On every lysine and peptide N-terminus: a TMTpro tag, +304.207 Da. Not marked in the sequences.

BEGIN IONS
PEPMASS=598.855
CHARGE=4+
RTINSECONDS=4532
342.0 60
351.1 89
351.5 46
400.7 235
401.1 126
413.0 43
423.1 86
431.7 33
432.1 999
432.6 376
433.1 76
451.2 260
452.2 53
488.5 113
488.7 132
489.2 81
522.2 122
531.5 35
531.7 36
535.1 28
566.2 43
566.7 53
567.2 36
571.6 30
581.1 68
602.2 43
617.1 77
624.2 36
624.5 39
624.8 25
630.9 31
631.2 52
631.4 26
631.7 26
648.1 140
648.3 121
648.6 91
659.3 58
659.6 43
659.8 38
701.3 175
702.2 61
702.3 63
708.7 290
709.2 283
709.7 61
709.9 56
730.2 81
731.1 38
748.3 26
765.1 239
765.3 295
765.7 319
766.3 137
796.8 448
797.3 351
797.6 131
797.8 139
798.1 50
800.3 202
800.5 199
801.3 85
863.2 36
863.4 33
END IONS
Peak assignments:
432.1  y5++
796.8  y12++
765.7  b12++
708.7  b11++
451.2  y1+
800.3  b5+
701.3  b4+
766.3  y4+
488.7  y6++
522.2  y2+
489.2  b2+
702.2  b4+ 13C
659.3  b10++
452.2  y1+ 13C
602.2  b3+
863.4  y5+
Assignment: ALIVVPYAEGVIPDEAK
Assignment confidence: firm
PTMs: only the fixed ones; Formula: C99[13C]14H184N20[15N]4O31; Explained intensity: 43%; Backbone bonds with an ion: 10 of 16; Organism: Homo sapiens; Residues the ladder does not order: A1-L2, P6-G10, D14-E15

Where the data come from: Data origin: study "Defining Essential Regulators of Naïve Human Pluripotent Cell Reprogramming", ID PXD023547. The sample comes from Homo sapiens. Recorded for this sample: material: pluripotent stem cell chromatin; extract: anti-PCGF3+5 chromatin immunoprecipitation (RIME). Peptides were produced with trypsin as the protease. Peptides were fragmented with CID and the spectra were recorded on Orbitrap Fusion Lumos. Fragment m/z values are accurate only to about 0.5.